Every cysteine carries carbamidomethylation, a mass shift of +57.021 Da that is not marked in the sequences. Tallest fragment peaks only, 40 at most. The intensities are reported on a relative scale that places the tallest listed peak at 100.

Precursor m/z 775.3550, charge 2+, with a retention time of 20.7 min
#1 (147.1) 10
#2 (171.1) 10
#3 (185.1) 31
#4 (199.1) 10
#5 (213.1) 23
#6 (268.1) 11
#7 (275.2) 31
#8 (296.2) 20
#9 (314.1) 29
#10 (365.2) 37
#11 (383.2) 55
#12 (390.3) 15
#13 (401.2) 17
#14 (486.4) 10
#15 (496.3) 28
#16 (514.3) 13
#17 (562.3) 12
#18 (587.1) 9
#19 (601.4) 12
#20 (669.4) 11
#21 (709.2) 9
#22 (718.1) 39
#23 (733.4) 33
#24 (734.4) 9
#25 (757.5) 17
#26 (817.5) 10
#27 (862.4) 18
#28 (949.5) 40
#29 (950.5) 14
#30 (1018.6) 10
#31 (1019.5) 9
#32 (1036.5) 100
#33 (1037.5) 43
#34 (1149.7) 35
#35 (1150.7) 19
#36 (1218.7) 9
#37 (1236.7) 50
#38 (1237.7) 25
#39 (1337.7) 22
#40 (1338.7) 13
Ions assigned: 147.1 y1; 185.1 a2; 213.1 b2; 275.2 y2; 296.2 b3-H2O; 314.1 b3; 383.2 b4-H2O; 390.3 y3; 401.2 b4; 486.4 a5; 496.3 b5-H2O; 514.3 b5; 562.3 y5; 601.4 b6; 669.4 y13(2+); 718.1 y14(2+); 733.4 y7; 734.4 y7+i; 817.5 b8; 862.4 y8; 949.5 y9; 950.5 y9+i; 1018.6 y10-H2O; 1036.5 y10; 1037.5 y10+i; 1149.7 y11; 1150.7 y11+i; 1218.7 y12-H2O; 1236.7 y12; 1237.7 y12+i; 1337.7 y13; 1338.7 y13+i
Best candidate: DPTSLSSEGNGDDKK
Confidence in the match: 99%
PTMs: none | Calculated monoisotopic mass: 1548.6904 Da | Precursor mass error: +3.3 ppm | Bond coverage: 12 of 14 | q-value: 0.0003 | Organism: Trypanosoma brucei | Order not fixed by the main ion series: G9-N10, G11-D12

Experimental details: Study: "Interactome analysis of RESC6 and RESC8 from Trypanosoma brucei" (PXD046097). The sample analysed here came from Trypanosoma brucei. The study asks how the organizer protein RESC14 shapes protein interactions within the RNA editing substrate binding complex in Trypanosoma brucei mitochondria. RESC6 and RESC8 were TurboID-tagged in a RESC14 RNAi background, biotinylated mitochondrial proteins were pulled down with streptavidin, and the parental 29-13 cells served as the negative control. Experimental condition: strain: procyclic form 29-13; material: mitochondrial extract; extract: streptavidin pulldown of biotinylated proteins; genotype: RESC6-TurboID, RESC14 RNAi. The protease here was trypsin. These are HCD spectra acquired on Orbitrap Fusion Lumos. Expect fragment mass errors of up to 0.5 m/z.